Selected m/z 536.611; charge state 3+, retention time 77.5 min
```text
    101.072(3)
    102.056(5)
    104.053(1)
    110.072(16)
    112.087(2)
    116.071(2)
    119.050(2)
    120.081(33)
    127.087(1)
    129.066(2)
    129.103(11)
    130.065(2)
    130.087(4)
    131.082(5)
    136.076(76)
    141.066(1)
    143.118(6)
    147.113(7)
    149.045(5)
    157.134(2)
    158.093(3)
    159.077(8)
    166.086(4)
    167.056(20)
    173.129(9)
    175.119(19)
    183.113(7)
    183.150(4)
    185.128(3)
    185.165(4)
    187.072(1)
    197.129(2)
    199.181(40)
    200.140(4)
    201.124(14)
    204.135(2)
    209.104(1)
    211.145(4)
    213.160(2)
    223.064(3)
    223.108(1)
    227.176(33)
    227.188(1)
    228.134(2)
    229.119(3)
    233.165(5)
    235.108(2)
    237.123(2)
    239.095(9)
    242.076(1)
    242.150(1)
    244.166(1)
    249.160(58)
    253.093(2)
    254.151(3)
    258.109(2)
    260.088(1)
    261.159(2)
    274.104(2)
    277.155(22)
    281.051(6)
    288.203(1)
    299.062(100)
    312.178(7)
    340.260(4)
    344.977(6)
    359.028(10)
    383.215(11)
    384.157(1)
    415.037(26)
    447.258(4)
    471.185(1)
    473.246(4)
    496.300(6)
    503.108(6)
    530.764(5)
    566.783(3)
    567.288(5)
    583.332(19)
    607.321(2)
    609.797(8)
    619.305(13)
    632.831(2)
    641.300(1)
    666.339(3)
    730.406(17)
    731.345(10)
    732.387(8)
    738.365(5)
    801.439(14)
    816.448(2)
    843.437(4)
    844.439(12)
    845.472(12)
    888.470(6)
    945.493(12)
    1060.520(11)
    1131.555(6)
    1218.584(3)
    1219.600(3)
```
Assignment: YLLSADGSAFSLAHR
Probability: 99%
PTMs: none
Chemical formula: C72H110N20O22
Share of listed intensity explained: 56%
From protein: 1-phosphatidylinositol 4,5-bisphosphate phosphodiesterase delta-1 (PLCD1, P51178)
Residues: 278-292
Species: Homo sapiens
Neutral mass: 1606.811 Da
Order not shown by the fragments: Y1-L2
Matched peaks: 110.072 is H immonium; 112.087 is R-NH3 immonium; 120.081 is F immonium; 131.082 is internal SA-CO; 136.076 is Y immonium; 141.066 is internal SA-H2O; 157.134 is internal LA-CO; 158.093 is y1-NH3+; 159.077 is internal SA; 173.129 is internal LS-CO; 175.119 is y1+; 183.113 is internal LS-H2O; 185.128 is internal LA; 187.072 is internal AD; 199.181 is internal LL-CO; 201.124 is internal LS; 209.104 is internal AH; 227.176 is internal LL; 235.108 is internal FS; 242.076 is internal DGS-H2O; 249.160 is a2+; 260.088 is internal DGS; 274.104 is internal SAD; 277.155 is b2+; 312.178 is y2+; 383.215 is y3+; 473.246 is y9++; 496.300 is y4+; 530.764 is y10++; 583.332 is y5+; 609.797 is y12++; 666.339 is y13++; 730.406 is y6+; 801.439 is y7+; 888.470 is y8+; 945.493 is y9+; 1060.520 is y10+; 1131.555 is y11+; 1218.584 is y12+

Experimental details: The biological source of the sample is Homo sapiens. The sample: material: saliva; clinical group: healthy; fraction: 1. Fragmentation by HCD.